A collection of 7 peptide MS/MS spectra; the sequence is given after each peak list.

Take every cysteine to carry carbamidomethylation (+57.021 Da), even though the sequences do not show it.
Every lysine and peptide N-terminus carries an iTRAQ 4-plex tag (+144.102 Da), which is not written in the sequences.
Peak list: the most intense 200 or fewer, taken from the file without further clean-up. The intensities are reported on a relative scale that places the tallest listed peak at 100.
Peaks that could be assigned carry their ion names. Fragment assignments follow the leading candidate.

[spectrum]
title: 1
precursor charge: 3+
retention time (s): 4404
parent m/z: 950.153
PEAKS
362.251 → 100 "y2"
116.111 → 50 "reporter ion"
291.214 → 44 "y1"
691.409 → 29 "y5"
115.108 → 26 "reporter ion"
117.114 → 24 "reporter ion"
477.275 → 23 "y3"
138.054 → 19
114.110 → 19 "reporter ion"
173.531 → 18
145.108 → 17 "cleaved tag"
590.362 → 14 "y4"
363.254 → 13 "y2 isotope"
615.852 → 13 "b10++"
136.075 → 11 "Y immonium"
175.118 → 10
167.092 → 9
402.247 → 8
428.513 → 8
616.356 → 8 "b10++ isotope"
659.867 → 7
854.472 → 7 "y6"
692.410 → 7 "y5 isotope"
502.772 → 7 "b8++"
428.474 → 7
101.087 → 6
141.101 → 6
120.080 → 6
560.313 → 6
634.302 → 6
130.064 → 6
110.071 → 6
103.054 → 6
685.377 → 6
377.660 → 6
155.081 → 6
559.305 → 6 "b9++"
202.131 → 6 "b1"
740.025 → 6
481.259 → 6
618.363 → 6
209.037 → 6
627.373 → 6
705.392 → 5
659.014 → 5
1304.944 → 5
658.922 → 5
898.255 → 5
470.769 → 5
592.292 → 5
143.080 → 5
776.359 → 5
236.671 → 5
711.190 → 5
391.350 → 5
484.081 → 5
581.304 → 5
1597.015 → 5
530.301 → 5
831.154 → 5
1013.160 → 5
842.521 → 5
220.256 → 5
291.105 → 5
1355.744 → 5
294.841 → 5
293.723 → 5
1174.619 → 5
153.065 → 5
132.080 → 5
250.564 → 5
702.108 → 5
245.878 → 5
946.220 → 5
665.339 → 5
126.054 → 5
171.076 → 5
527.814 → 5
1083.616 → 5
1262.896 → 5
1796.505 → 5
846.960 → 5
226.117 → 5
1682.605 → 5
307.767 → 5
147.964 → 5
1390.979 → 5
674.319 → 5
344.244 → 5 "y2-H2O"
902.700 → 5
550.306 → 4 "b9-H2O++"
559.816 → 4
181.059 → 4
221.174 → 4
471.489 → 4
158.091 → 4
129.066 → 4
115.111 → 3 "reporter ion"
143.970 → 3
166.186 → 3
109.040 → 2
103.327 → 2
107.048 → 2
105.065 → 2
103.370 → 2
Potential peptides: {"GM(ox)TRPLSTLISSSQSCQYTLDAK": "90%"}
Modifications: oxidation on M2
Species: Homo sapiens
Order taken from the database: M2-T8, S11-Q17

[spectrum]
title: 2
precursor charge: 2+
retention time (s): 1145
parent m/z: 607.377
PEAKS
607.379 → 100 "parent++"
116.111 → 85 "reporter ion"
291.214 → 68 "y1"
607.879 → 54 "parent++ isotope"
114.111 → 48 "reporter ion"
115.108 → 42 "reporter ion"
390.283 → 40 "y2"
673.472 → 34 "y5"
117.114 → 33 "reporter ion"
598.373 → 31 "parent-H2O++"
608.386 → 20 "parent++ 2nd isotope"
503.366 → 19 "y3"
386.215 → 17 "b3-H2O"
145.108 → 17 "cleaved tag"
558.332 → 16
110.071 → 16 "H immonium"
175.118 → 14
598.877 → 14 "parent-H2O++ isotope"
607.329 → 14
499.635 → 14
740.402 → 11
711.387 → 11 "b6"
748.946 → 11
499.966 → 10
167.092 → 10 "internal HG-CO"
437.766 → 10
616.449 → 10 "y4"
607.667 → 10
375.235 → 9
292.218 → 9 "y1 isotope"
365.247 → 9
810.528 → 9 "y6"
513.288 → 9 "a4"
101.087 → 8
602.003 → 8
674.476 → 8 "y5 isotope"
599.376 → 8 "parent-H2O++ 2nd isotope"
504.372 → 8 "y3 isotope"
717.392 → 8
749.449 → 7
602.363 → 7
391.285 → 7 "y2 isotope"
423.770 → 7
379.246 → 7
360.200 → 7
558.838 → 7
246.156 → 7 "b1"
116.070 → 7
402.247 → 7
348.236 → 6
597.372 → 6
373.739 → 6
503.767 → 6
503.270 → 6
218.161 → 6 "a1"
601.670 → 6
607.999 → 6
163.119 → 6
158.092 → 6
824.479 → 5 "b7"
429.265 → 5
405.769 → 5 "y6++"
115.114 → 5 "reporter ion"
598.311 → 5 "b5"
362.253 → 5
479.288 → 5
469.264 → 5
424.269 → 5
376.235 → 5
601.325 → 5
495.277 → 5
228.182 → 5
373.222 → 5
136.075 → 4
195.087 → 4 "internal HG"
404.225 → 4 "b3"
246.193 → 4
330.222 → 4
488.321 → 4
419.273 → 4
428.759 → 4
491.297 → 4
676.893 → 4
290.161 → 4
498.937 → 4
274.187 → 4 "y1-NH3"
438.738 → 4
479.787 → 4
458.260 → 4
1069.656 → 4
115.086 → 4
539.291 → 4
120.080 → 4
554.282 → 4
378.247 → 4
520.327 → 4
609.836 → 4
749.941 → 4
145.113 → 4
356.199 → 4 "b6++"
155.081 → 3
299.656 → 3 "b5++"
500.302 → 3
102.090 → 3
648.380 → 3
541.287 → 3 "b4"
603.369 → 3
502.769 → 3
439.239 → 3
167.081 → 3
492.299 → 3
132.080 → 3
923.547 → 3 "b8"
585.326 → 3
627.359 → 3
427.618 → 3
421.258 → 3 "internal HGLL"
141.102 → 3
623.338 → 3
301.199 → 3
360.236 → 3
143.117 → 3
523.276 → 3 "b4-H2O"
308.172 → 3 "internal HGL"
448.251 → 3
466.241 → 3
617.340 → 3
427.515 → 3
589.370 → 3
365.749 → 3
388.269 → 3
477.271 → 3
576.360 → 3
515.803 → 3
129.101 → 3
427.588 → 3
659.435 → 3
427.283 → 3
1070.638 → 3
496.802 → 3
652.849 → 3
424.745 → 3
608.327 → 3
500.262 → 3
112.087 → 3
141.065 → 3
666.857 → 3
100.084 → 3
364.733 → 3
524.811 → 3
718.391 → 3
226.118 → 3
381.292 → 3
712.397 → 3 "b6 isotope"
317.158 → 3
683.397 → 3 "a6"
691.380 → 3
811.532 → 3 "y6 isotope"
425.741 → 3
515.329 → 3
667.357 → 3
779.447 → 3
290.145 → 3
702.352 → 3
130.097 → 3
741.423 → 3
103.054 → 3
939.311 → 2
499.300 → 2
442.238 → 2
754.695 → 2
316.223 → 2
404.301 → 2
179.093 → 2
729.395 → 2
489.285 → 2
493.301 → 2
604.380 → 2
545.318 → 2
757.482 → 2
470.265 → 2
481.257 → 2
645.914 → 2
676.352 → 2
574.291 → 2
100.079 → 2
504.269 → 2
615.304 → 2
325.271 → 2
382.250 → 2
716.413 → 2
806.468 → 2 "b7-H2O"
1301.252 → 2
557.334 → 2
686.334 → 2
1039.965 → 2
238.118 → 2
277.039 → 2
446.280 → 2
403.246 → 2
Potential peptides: {"TGTHGLLVK": "99%"}
Modifications: only the fixed ones
Species: Homo sapiens
Order taken from the database: G2-T3

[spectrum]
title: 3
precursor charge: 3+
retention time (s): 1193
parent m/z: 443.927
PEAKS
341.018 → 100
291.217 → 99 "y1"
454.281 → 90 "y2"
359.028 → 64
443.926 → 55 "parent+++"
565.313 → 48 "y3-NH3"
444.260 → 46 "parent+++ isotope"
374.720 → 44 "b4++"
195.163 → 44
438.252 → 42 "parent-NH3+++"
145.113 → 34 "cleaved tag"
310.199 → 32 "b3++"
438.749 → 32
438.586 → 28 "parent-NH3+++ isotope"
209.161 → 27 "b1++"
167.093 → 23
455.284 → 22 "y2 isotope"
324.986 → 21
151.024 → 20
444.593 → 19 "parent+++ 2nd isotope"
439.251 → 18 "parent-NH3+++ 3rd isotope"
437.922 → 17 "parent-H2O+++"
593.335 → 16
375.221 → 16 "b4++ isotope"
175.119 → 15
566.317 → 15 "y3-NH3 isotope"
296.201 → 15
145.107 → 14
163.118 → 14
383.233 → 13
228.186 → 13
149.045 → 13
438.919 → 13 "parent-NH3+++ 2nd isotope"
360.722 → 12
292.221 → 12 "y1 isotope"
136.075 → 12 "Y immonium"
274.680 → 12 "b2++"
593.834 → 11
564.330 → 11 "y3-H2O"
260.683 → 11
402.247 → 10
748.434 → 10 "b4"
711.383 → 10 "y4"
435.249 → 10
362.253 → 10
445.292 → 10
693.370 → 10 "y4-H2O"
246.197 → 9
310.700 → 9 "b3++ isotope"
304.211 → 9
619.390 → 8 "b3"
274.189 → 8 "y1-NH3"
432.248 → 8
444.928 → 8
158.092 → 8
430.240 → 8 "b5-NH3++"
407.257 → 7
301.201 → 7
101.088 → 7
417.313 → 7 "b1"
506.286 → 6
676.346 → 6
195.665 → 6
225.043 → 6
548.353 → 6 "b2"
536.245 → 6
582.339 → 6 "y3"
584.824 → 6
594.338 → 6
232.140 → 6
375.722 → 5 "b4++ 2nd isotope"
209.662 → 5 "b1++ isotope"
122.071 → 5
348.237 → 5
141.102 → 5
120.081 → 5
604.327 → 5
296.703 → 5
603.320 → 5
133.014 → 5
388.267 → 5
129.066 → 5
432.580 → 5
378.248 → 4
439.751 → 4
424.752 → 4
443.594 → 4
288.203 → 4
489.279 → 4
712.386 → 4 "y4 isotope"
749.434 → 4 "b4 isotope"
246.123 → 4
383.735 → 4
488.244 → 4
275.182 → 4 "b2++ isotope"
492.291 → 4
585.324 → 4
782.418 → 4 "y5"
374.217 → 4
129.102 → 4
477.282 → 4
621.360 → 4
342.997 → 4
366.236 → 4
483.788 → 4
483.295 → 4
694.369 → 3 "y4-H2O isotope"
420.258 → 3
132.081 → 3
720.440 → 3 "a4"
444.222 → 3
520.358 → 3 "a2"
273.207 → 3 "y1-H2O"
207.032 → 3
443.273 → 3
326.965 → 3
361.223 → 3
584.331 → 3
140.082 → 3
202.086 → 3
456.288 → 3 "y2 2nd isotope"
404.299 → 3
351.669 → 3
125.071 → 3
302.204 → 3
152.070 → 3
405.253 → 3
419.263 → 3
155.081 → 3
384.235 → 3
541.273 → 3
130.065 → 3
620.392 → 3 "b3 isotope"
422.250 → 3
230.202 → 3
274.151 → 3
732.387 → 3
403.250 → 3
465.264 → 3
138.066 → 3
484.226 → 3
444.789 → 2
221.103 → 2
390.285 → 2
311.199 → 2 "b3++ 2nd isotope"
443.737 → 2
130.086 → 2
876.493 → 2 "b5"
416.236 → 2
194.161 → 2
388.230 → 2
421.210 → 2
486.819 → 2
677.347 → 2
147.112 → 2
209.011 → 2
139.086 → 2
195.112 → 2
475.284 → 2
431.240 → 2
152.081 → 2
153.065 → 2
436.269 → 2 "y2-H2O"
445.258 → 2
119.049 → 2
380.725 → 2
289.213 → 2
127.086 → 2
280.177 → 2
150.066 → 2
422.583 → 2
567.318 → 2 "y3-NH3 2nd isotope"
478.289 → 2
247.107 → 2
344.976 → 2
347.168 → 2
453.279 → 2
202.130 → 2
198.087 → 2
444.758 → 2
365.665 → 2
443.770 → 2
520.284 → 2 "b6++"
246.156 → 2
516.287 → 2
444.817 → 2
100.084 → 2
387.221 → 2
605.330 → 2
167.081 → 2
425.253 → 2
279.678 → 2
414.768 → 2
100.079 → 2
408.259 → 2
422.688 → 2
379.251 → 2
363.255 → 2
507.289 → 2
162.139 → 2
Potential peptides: {"KMAEQYK": "99%"}
Modifications: only the fixed ones
Species: Homo sapiens
Order taken from the database: none

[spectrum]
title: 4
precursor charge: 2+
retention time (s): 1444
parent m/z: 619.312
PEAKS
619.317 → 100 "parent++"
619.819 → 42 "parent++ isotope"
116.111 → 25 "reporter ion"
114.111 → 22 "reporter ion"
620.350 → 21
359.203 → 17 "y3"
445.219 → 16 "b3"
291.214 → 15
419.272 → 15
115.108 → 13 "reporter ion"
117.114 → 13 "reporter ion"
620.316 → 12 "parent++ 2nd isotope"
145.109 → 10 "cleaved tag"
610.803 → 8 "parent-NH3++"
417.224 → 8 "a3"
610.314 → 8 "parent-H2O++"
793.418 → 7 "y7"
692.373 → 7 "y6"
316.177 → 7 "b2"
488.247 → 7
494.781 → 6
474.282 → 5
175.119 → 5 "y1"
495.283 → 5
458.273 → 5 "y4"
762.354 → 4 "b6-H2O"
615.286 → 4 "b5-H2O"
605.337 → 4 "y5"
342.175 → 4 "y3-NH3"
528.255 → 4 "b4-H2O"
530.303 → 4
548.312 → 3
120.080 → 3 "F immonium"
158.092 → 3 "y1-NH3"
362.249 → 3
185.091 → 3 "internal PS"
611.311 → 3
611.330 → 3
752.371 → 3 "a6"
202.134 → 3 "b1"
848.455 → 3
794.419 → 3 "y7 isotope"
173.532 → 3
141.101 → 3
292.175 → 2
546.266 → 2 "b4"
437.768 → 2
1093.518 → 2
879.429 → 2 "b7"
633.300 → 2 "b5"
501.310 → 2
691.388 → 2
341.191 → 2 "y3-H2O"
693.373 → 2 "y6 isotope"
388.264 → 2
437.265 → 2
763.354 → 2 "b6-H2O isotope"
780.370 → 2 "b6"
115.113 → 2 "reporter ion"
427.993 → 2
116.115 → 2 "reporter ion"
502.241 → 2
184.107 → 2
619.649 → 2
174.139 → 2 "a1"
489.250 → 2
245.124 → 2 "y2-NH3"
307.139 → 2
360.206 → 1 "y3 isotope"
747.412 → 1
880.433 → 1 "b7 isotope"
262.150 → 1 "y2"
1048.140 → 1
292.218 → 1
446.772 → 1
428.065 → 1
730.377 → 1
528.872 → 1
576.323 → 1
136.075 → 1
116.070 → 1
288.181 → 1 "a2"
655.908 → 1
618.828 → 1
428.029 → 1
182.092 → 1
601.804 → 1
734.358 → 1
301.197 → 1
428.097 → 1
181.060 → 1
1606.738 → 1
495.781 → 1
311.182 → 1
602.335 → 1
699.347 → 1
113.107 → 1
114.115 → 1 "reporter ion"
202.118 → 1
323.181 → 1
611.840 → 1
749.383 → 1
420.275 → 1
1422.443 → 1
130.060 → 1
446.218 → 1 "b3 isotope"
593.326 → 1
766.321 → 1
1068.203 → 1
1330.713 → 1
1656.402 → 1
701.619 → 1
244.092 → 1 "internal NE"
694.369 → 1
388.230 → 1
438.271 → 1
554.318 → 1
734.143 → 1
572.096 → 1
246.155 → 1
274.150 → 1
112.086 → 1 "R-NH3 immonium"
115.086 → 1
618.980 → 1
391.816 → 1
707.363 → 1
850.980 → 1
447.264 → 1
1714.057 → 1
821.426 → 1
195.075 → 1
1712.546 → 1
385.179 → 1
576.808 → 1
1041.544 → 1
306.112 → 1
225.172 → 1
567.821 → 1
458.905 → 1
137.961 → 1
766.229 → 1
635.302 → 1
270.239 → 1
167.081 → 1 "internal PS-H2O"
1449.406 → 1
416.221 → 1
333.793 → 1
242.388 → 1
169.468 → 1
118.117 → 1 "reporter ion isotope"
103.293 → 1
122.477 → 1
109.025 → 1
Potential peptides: {"GNETSFVPSR": "99%"}
Modifications: only the fixed ones
Species: Homo sapiens
Order taken from the database: none

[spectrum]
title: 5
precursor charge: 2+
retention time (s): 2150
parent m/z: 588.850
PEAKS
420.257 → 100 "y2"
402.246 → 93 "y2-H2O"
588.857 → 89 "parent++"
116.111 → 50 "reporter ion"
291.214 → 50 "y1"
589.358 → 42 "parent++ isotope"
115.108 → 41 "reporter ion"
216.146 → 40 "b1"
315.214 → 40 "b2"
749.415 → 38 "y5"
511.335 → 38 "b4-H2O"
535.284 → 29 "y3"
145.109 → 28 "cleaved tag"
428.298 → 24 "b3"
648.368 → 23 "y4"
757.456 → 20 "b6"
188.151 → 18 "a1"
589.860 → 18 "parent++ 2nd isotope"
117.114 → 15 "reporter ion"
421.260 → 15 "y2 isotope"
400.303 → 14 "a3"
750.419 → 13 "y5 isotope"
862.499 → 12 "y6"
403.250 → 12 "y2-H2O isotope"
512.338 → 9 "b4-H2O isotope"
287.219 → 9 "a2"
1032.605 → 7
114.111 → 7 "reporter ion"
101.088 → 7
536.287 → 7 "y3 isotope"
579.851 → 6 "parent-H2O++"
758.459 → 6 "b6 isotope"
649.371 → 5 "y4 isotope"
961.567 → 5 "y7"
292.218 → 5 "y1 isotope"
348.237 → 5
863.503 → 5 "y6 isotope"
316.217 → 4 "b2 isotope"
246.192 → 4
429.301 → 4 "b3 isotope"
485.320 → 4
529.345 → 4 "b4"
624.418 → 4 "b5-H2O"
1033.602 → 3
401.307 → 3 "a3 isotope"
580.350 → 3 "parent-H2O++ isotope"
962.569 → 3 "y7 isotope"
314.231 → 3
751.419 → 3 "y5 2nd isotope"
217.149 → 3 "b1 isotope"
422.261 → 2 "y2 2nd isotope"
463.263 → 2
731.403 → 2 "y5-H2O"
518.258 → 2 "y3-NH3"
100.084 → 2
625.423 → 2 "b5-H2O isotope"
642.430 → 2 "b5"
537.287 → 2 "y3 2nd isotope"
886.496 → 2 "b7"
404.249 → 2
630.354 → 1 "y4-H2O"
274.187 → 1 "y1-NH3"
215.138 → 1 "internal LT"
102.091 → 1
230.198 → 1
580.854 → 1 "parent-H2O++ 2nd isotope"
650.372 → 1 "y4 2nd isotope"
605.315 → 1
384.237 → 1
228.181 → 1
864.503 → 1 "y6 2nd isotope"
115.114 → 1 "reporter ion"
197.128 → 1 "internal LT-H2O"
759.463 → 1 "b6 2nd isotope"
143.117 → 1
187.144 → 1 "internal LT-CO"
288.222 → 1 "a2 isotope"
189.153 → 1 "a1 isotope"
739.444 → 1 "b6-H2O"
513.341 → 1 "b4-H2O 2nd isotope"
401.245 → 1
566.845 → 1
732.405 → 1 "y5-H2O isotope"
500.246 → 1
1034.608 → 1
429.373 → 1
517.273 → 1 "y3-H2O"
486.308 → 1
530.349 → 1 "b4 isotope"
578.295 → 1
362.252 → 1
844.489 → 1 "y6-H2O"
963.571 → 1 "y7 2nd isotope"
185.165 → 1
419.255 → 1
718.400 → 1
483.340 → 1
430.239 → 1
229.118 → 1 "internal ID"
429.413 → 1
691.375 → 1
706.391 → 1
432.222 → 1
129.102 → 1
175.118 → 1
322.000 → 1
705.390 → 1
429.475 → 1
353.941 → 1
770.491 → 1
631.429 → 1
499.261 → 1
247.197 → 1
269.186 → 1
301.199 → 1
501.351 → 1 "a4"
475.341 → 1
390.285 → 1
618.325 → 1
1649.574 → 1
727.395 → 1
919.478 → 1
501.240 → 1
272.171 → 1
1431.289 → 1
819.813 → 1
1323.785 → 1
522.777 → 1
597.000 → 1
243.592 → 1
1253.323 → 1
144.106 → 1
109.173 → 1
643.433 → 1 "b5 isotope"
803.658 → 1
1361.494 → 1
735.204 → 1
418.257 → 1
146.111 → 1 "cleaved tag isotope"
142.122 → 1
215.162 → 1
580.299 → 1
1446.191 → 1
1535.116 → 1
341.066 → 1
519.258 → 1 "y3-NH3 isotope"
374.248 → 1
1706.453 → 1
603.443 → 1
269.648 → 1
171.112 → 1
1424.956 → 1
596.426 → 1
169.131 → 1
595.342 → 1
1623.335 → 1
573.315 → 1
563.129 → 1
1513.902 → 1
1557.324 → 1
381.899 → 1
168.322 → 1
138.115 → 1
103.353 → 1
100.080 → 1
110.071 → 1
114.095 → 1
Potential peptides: {"AVLTIDEK": "90%"}
Modifications: only the fixed ones
Order taken from the database: none

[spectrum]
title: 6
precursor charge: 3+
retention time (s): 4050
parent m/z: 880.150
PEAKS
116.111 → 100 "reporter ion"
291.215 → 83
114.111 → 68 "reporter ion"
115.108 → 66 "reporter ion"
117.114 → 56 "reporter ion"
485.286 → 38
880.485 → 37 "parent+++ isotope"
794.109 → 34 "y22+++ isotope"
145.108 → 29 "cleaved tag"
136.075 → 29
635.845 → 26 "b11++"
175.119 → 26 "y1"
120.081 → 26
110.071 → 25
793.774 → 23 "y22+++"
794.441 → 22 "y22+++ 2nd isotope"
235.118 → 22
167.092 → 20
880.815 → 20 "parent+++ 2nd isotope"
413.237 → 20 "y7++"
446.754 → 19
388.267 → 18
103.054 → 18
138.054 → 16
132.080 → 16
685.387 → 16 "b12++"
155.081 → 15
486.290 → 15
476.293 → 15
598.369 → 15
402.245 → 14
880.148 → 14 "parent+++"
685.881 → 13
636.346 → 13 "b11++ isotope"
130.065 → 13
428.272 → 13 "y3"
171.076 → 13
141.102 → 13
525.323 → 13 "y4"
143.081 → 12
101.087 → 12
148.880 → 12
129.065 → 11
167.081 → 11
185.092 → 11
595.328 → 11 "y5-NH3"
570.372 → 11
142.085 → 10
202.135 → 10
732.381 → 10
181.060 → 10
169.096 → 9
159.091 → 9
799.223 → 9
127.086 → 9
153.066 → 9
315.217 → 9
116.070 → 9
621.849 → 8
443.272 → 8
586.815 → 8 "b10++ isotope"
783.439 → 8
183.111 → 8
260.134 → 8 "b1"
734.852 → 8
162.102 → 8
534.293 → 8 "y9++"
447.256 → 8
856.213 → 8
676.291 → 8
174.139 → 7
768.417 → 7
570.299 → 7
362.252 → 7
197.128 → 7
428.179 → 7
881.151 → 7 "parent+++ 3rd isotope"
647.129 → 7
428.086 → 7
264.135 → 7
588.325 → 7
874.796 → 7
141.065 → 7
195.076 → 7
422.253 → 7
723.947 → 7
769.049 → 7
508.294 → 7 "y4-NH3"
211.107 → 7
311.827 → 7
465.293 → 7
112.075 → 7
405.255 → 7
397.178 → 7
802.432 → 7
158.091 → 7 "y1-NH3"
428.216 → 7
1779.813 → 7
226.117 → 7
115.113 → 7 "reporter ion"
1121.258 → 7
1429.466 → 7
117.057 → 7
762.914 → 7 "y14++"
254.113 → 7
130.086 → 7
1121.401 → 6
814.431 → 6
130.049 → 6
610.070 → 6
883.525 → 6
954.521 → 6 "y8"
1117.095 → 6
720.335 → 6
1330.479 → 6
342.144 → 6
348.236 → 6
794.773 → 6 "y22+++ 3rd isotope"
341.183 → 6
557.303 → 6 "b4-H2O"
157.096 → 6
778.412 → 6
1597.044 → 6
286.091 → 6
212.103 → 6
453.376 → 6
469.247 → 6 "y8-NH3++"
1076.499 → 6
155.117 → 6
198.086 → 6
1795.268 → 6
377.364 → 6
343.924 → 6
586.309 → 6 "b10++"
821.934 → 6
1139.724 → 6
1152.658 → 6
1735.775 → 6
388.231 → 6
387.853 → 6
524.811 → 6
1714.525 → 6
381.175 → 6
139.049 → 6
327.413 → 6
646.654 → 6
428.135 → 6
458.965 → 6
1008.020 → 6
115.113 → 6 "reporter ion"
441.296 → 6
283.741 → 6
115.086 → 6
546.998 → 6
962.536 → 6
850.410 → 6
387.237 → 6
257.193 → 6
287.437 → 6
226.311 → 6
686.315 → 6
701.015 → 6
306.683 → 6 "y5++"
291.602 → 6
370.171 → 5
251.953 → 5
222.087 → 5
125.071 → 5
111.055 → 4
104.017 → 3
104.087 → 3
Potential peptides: {"DTLTSRPAQGVVTTLENVSPPRR": "90%"}
Modifications: only the fixed ones
Species: Homo sapiens
Order taken from the database: T2-Q9, N17-V18, P21-R22

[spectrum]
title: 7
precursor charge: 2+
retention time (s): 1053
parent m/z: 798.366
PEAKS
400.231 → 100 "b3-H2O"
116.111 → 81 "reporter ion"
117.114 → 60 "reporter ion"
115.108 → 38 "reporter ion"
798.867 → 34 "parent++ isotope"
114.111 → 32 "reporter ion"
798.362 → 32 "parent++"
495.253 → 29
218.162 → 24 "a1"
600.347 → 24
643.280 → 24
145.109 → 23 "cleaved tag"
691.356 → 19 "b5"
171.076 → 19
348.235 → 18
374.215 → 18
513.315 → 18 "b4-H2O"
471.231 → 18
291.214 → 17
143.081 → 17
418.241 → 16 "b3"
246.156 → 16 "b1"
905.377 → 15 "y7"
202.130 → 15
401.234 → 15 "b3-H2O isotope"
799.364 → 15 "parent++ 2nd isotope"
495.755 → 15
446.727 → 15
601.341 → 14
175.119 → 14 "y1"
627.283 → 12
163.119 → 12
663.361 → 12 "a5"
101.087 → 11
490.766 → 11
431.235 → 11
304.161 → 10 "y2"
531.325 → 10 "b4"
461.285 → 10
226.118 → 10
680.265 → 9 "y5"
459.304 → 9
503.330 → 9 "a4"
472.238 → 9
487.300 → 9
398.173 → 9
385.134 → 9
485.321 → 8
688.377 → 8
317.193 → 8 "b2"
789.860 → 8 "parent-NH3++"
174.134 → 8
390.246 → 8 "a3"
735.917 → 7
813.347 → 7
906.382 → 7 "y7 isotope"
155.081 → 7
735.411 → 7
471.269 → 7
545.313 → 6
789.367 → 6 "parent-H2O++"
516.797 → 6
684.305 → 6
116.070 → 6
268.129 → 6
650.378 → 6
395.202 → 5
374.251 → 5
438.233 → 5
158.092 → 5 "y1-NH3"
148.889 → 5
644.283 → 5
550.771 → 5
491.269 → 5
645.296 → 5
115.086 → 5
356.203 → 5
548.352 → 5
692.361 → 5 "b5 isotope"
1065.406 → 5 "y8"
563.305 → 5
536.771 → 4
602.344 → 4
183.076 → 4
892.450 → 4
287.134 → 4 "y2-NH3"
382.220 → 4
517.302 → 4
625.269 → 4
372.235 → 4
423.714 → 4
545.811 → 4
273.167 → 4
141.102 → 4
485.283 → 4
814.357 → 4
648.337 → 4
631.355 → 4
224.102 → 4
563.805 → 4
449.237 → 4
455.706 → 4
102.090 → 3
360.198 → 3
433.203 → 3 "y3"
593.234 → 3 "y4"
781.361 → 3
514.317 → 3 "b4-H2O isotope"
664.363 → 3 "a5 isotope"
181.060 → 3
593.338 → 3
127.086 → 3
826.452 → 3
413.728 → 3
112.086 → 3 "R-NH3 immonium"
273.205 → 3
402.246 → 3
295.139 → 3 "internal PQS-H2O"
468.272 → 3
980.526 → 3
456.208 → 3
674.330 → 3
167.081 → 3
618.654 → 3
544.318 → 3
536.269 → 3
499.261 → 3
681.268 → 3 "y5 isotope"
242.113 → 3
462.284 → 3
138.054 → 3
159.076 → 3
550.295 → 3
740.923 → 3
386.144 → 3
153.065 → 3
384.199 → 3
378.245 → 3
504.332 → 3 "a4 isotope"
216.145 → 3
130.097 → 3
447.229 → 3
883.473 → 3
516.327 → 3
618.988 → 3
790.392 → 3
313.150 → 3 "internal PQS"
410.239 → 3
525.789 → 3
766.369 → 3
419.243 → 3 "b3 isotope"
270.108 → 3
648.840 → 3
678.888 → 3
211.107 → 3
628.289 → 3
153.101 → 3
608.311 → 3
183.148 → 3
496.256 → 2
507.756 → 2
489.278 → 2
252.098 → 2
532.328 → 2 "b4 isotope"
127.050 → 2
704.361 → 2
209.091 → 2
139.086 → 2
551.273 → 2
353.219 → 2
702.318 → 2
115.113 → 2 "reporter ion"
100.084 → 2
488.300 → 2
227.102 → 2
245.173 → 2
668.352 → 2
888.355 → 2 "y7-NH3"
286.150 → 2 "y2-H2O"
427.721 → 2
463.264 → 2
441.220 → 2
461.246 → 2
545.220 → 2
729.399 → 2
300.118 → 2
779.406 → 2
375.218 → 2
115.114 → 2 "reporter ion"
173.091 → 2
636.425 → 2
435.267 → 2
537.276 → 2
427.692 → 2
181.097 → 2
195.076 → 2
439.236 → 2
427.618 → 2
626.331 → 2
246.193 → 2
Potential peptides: {"TATLCPQSCEER": "99%"}
Modifications: only the fixed ones
Species: Homo sapiens
Order taken from the database: P6-Q7

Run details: Taxonomy: Homo sapiens. Experimental condition: material: brain vessel tissue; groups in itraq mix: control and three intracranial aneurysm subgroups (pooled). The digestion used trypsin. Recorded with HCD fragmentation (instrument: LTQ Orbitrap).